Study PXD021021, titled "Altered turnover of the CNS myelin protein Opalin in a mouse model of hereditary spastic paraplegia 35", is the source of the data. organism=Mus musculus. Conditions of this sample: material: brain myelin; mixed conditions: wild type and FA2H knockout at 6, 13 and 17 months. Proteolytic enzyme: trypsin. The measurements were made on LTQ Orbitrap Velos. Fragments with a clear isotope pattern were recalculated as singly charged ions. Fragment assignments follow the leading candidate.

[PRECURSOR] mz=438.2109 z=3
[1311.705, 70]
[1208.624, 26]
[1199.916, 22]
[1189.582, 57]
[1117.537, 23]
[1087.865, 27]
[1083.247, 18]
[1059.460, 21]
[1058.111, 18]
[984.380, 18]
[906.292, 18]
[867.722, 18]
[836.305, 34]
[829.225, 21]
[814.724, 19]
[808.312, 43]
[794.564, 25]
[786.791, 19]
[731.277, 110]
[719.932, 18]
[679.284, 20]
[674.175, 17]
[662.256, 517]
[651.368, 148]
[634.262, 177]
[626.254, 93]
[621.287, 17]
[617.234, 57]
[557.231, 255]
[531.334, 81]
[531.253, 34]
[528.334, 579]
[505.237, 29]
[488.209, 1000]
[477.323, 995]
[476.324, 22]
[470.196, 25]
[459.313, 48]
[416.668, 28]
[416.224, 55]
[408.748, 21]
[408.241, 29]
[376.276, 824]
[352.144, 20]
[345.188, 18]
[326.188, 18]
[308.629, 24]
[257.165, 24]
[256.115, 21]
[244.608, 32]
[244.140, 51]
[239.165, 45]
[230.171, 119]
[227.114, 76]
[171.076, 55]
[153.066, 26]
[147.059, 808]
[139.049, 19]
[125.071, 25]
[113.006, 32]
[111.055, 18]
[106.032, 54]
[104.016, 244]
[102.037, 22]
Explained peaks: 488.209 [b4], 477.323 [y2], 376.276 [y1], 662.256 [b5], 634.262 [a5], 651.368 [y3], 230.171 [whole tag], 227.114 [b2-17], 244.140 [b2], 459.313 [y2-18], 239.165 [y2^2], 808.312 [a6], 836.305 [b6], 244.608 [b4^2], 470.196 [b4-18], 326.188 [y3^2], 345.188 [a3]
Possible sequences:
- SREDC[Propionamide]C[Propionamide]TK[TMT6plex]: 0.98
Theoretical neutral mass: 1311.6114 Da
Source protein: Isoform 2 of Neuronal membrane glycoprotein M6-b (Gpm6b, P35803-2)
Position in protein: 297-304
Protein's organism: Mus musculus
Measured neutral mass: 1311.611 Da
Residues the ladder does not order: S1-R2, E3-D4